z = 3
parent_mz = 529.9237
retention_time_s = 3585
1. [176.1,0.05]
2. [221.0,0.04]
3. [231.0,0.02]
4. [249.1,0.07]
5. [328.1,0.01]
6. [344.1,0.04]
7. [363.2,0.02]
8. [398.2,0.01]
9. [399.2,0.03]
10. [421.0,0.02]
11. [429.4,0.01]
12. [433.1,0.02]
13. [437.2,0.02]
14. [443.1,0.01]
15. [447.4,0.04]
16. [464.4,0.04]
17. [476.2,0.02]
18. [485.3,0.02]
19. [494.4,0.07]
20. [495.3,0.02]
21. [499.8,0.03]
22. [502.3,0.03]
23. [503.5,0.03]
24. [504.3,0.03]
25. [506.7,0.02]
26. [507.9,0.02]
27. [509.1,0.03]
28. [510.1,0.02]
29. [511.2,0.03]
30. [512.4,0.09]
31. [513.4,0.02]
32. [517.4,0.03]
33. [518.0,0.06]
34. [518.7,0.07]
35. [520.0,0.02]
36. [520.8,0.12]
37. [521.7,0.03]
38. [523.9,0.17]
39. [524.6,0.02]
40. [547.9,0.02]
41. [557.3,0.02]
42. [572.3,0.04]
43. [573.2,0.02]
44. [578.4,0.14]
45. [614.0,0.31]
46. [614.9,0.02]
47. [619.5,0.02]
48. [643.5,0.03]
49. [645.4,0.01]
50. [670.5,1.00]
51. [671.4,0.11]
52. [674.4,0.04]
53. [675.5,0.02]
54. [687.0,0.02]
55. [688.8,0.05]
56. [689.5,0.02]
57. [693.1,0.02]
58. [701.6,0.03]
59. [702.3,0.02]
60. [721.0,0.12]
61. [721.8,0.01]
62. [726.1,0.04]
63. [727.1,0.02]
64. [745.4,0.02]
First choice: FTLADLSHMPNADR 99%
Molecular formula: C68H106N20O22S; Monoisotopic mass: 1586.7511 Da; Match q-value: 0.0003; Residues the ladder does not order: S7-M9, N11-R14
Matched peaks:
- 670.5: y12++
- 614.0: y11++
- 523.9: parent-H2O+++
- 578.4: y10++
- 520.8: y9++
- 721.0: y13++
- 249.1: b2
- 572.3: y5
- 464.4: y8++
- 433.1: b4
- 557.3: b10++
- 573.2: y5 iso1

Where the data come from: Protease: trypsin. Peptide fragmentation: CID. Fragment m/z values are accurate only to about 0.5.